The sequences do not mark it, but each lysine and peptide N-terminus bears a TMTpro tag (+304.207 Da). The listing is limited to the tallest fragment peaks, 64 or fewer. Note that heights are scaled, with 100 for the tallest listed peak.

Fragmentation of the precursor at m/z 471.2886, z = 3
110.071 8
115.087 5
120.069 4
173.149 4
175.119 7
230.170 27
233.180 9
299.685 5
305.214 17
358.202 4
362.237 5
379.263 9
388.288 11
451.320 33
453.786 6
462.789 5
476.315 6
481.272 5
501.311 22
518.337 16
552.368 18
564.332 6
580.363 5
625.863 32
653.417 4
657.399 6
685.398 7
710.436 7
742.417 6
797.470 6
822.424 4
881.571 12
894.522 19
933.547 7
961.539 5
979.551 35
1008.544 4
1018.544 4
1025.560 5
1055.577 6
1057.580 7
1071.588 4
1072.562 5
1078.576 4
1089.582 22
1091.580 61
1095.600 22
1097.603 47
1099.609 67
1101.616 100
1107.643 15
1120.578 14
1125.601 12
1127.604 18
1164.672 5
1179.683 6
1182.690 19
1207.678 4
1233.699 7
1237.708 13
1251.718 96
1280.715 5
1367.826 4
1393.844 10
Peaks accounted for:
- 451.320: y1 +K
- 552.368: y2 +T
- 653.417: y3 +T
- 710.436: y4 +G
- 797.470: y5 +S
- 894.522: y6 +P
- 362.237: b1 +G
- 518.337: b2 +R
- 961.539: b7
- 481.272: b7++
- 501.311: b2-NH3
- 299.685: b3-NH3++
- 685.398: b4-NH3
- 742.417: b5-NH3
- 933.547: a7
- 305.214: tag ion
Candidate: GRPSGTTK [confident, 99%]
PTMs: only the fixed ones; Molecular formula: C48[13C]14H108N14[15N]4O18; Monoisotopic mass: 1410.8440 Da; Share of listed intensity explained: 19%; Bonds covered: 7 of 7; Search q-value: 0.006; Protein match: UPF0461 protein C5orf24 homolog (Q80X32); Location: 91-98; Taxon: Mus musculus; Measured neutral mass: 1410.844 Da; Residues whose order the peaks leave open: none

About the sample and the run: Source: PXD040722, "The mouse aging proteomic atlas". The sample comes from Mus musculus. Protein cleavage by trypsin. Spectra were acquired on Orbitrap Fusion Lumos.